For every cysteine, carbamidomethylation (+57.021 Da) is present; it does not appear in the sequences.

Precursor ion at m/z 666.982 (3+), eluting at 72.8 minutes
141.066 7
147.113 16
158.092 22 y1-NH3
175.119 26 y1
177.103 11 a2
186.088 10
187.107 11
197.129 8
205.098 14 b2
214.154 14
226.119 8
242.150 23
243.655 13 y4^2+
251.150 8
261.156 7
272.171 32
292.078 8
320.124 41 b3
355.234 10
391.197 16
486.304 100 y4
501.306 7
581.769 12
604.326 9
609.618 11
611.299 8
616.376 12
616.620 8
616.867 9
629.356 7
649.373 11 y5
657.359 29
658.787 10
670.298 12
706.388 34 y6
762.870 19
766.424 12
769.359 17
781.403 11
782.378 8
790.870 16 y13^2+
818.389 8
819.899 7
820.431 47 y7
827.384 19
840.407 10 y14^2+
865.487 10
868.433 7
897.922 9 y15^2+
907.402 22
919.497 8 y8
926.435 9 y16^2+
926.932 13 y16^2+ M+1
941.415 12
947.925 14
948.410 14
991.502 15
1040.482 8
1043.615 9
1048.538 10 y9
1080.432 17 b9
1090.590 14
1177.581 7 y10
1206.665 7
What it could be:
1. FGDVCDKEEVNGYPTLR, probability 0.99
Mods: only the fixed ones; Calculated mass: 1997.9153 Da; From protein: Thioredoxin domain-containing protein (NEMVEDRAFT_v1g242783, A7S4E7); Measured neutral mass: 1997.924 Da

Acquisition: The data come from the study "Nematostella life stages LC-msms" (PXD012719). The sample originates from Nematostella vectensis. The peptides result from digestion with trypsin. Acquisition: HCD on Q Exactive.